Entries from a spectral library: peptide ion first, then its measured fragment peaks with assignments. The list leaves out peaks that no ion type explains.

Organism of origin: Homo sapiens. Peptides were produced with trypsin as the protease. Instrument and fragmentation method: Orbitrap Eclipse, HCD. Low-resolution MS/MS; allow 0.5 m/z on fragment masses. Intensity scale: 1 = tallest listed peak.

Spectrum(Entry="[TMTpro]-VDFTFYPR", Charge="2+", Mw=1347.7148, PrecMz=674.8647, peaks=[(272.2,0.25,"y2"),(376.4,0.14,"a1"),(404.4,0.30,"b1"),(418.3,0.17,"y3-17"),(519.4,0.53,"b2"),(749.5,0.14,"b4-18"),(767.5,0.53,"b4"),(830.6,1.00,"y6"),(831.5,0.27,"y6 M+1"),(914.6,0.26,"b5"),(945.6,0.14,"y7"),(1077.7,0.20,"b6")])
Reliability: 99%

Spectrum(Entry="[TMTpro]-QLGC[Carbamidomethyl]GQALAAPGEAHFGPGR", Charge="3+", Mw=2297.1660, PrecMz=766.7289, peaks=[(386.3,0.10,"y4"),(410.8,0.08,"b5^2"),(433.4,0.28,"b1"),(510.3,0.90,"b7^2"),(512.8,0.23,"y10^2 or y16^3"),(533.4,0.13,"y5"),(546.4,0.18,"b2"),(603.5,0.28,"b3"),(670.5,0.11,"y6"),(741.5,0.10,"y7"),(763.5,0.20,"b4"),(764.6,0.08,"b4 M+1"),(820.5,0.12,"b5"),(927.6,0.11,"y9"),(948.6,0.20,"b6"),(1019.7,0.35,"b7"),(1020.7,0.16,"b7 M+1"),(1024.7,1.00,"y10"),(1025.6,0.54,"y10 M+1"),(1095.7,0.33,"y11"),(1096.7,0.23,"y11 M+1"),(1166.7,0.25,"y12"),(1203.8,0.08,"b9"),(1279.8,0.11,"y13")])
Reliability: 99%

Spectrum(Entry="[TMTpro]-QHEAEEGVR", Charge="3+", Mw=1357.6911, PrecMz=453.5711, peaks=[(285.8,0.46,"b2^2"),(331.2,0.21,"y3"),(350.2,0.24,"b3^2"),(385.8,0.16,"b4^2"),(405.4,0.20,"a1"),(433.3,1.00,"b1"),(434.3,0.16,"b1 M+1"),(460.3,0.21,"y4"),(463.9,0.12,"y8^2"),(543.4,0.09,"b7^2"),(570.4,0.15,"b2"),(589.4,0.23,"y5"),(660.4,0.63,"y6"),(661.4,0.16,"y6 M+1"),(671.4,0.08,"a3"),(789.5,0.34,"y7"),(790.5,0.12,"y7 M+1"),(926.6,0.13,"y8")])
Reliability: 99%

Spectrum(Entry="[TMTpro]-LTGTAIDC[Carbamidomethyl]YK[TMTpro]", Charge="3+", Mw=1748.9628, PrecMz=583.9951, peaks=[(365.8,0.23,"b5-18^2"),(387.7,0.09,"y3^2"),(390.5,0.05,"a1"),(418.4,0.20,"b1"),(451.4,0.95,"y1"),(452.4,0.07,"y1 M+1"),(519.5,0.13,"b2"),(576.4,0.14,"b3"),(614.5,0.68,"y2"),(615.5,0.10,"y2 M+1"),(649.5,0.06,"a4"),(659.6,0.33,"b4-18"),(677.5,0.53,"b4"),(678.6,0.06,"b4 M+1"),(720.5,0.11,"a5"),(730.5,0.16,"b5-18"),(748.5,1.00,"b5"),(749.5,0.17,"b5 M+1"),(774.5,0.27,"y3"),(861.7,0.14,"b6"),(889.6,0.35,"y4"),(890.5,0.05,"y4 M+1"),(976.8,0.17,"b7")])
Reliability: 99%